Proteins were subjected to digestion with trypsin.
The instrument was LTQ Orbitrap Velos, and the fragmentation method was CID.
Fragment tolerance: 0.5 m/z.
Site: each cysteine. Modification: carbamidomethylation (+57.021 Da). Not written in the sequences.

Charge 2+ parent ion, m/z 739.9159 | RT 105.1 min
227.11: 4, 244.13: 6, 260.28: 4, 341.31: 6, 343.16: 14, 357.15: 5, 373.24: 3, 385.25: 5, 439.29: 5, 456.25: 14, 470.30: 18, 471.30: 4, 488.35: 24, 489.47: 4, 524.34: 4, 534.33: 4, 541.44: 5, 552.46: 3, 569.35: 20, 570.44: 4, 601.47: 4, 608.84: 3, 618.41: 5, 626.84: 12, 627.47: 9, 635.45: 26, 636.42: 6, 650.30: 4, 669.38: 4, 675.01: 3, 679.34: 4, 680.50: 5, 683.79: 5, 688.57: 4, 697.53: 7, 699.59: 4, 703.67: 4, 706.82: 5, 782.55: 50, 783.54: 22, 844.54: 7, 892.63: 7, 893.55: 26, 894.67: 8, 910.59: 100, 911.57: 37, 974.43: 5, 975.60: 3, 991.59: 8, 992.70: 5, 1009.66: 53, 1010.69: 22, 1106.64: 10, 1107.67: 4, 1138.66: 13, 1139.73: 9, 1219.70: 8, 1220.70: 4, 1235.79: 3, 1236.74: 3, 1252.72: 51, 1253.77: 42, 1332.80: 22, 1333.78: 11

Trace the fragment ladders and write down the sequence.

Taking the precursor at m/z 739.9159 with its charge of 2+, we get a neutral mass of 1477.817 Da.

y ladder as read from the C-terminus, with water plus a proton (19.018) as the base:
y2 260.28: +241.26 = a gap that could be K/Q + L/I
y3 373.24: +112.96 = L/I
y4 488.35: +115.11 = D
y5 635.45: +147.10 = F
y6 782.55: +147.10 = F
y7 910.59: +128.04 = K/Q
y8 1009.66: +99.07 = V
y9 1138.66: +129.00 = E
y10 1252.72: +114.06 = N
Spacing between the final y ion and MH+: 226.10 = a gap that could be E + P, or L/I + L/I

b series, read from the N-terminus, beginning at a proton (1.007):
b2 227.11: +226.10 = a gap that could be E + P, or L/I + L/I
b3 341.31: +114.20 = N
b4 470.30: +128.99 = E
b5 569.35: +99.05 = V
b6 697.53: +128.18 = K/Q
b7 844.54: +147.01 = F
b9 1106.64: +262.10 = a gap that could be D + F, or D + M(+15.99), or M + M, or V + Y
b10 1219.70: +113.06 = L/I
b11 1332.80: +113.10 = L/I
Spacing between the final b ion and MH+ minus water: 128.01 = K/Q

From these steps alone: [gap 226.10]NEV(K/Q)FFDLL(K/Q). I and L are not distinguished.

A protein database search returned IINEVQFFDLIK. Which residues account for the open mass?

226.10: II, 226.168 by calculation
Peptide mass: 1477.818 Da (calculated).

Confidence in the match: 0.99
Peak annotations:
m/z 260.28: y2+
m/z 373.24: y3+
m/z 488.35: y4+
m/z 635.45: y5+
m/z 782.55: y6+
m/z 910.59: y7+
m/z 456.25: y7++
m/z 1009.66: y8+
m/z 1138.66: y9+
m/z 1252.72: y10+
m/z 626.84: y10++
m/z 227.11: b2+
m/z 341.31: b3+
m/z 470.30: b4+
m/z 569.35: b5+
m/z 697.53: b6+
m/z 844.54: b7+
m/z 1106.64: b9+
m/z 1219.70: b10+
m/z 1332.80: b11+
m/z 618.41: y5-NH3+
m/z 892.63: y7-H2O+
m/z 893.55: y7-NH3+
m/z 1235.79: y10-NH3+
m/z 552.46: b5-NH3+
m/z 680.50: b6-NH3+
m/z 541.44: a5+
m/z 489.47: y4+ 13C
m/z 570.44: b5+ 13C
m/z 636.42: y5+ 13C
m/z 783.54: y6+ 13C
m/z 894.67: y7-NH3+ 13C
m/z 911.57: y7+ 13C
m/z 1010.69: y8+ 13C
m/z 1107.67: b9+ 13C
m/z 1139.73: y9+ 13C
m/z 1220.70: b10+ 13C
m/z 1253.77: y10+ 13C
m/z 1333.78: b11+ 13C